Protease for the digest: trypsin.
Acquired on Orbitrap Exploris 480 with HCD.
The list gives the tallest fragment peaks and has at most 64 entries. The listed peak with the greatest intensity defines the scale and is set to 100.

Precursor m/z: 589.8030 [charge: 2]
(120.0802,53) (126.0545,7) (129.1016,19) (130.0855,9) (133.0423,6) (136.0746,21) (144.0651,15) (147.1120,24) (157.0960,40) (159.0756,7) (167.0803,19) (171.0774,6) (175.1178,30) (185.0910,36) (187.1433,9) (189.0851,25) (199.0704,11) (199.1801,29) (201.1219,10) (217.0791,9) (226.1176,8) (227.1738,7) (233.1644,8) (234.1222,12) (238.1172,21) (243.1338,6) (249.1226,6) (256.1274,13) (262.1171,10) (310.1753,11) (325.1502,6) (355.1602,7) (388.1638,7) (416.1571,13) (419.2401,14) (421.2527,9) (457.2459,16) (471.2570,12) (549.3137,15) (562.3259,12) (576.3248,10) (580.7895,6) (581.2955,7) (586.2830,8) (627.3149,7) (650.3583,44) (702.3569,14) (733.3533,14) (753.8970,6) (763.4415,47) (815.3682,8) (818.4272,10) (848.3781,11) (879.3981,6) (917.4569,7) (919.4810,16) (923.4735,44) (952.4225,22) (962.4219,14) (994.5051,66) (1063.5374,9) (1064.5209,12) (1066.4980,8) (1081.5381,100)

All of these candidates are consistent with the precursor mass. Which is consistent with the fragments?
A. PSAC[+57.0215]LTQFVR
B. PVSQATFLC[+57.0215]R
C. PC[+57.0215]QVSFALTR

(A)
Tally of matched b and y ions: 11 for A, 2 for B and 2 for C.

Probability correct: 99%
Peak assignments: 175.12 y1; 421.25 y3; 549.31 y4; 650.36 y5; 763.44 y6; 923.47 y7; 994.51 y8; 1081.54 y9; 185.09 b2; 256.13 b3; 416.16 b4; 1063.54 y9-H2O; 1064.52 y9-NH3; 167.08 b2-H2O; 238.12 b3-H2O; 157.10 a2; 388.16 a4; 580.79 parent-H2O++; 159.08 SA internal; 120.08 Imm-F; 133.04 Imm-C(cam); 581.30 parent-H2O++ isotope